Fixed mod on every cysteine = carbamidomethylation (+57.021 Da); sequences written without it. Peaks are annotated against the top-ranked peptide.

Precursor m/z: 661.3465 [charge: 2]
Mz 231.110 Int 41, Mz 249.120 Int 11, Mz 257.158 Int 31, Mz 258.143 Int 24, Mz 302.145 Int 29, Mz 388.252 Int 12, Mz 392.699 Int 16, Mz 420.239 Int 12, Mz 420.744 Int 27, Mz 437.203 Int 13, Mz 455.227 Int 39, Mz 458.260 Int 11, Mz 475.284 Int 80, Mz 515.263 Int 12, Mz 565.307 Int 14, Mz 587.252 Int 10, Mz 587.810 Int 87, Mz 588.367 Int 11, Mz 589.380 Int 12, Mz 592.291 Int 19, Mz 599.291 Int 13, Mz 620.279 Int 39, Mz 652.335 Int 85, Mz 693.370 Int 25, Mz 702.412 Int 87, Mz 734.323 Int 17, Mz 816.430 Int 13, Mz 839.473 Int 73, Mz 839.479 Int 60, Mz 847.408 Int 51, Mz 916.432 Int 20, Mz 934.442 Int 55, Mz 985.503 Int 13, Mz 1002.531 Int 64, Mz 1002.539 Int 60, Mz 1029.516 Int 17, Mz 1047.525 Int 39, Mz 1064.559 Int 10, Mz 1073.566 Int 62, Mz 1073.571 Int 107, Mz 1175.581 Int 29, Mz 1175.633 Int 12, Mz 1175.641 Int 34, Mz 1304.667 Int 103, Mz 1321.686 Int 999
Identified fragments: 1321.686 = precursor; 1073.571 = y9; 587.810 = y10^2; 702.412 = y6; 652.335 = precursor-H2O^2; 475.284 = y4; 839.473 = y7; 1002.539 = y8; 934.442 = b8; 847.408 = b7; 231.110 = b2-H2O; 1047.525 = b9; 620.279 = b5; 257.158 = y2-H2O; 302.145 = b3-H2O; 1175.581 = b10; 258.143 = y2-NH3; 916.432 = b8-H2O; 1029.516 = b9-H2O; 734.323 = b6; 985.503 = y8-NH3; 388.252 = y3; 515.263 = b9-H2O^2; 420.239 = y7^2; 458.260 = y4-NH3; 249.120 = b2; 588.367 = y5
Ranked matches:
1. FTAYHNISLQK: 0.50
2. FTAYHNLSLQK: 0.50
The I/L forms fit the peaks equally well.
Precursor neutral mass: 1320.678 Da

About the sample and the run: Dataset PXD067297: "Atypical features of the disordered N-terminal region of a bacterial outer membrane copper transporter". Organism(s): Caulobacter vibrioides NA1000. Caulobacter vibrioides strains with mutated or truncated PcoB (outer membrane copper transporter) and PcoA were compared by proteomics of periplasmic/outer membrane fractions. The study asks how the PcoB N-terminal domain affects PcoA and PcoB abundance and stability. Sample conditions: strain: NA1000; medium: PYE. Cleaved with trypsin. The instrument was timsTOF Pro.